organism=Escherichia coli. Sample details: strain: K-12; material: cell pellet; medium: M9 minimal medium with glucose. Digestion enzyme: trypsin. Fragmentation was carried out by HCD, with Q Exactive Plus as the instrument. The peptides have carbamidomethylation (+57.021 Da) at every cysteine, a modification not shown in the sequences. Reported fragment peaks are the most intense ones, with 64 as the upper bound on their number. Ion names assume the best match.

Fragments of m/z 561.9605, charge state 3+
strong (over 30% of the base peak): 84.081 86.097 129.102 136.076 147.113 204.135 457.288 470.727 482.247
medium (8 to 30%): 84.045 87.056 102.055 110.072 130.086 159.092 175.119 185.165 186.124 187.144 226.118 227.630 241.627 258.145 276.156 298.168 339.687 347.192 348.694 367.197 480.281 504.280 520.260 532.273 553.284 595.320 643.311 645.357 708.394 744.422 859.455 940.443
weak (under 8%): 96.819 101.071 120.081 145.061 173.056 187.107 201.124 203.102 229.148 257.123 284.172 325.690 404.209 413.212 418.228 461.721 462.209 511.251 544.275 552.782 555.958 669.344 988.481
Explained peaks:
y_1 147.113
y_2 276.156
y_3 347.192
y_4 418.228
y_5 532.273
y_6 645.357
y_7 744.422
y_8 859.455
y_9 988.481
b_4 482.247
b_4++ 241.627
b_5++ 298.168
b_6++ 348.694
b_7++ 413.212
b_8 940.443
b_8++ 470.727
b_9++ 520.260
b_12++ 669.344
y_1-H2O 129.102
y_1-NH3 130.086
y_2-H2O 258.145
b_6-H2O++ 339.687
b_7-H2O++ 404.209
b_8-H2O++ 461.721
b_8-NH3++ 462.209
b_9-H2O++ 511.251
prec-H2O+++ 555.958
internal-NAA 257.123
imm. E-H2O 84.045
imm. K-NH3 84.081
imm. L/I 86.097
imm. N 87.056
imm. E 102.055
imm. H 110.072
Suggested sequence: SRTHLTEDVINAAEK
Probability: 99%
Modifications: none
Molecular formula: C70H118N22O26
Explained intensity: 63%
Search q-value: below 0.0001
Protein match: D-3-phosphoglycerate dehydrogenase (serA, P0A9T2)
Protein positions: 61-75
Order taken from the database: S1-H4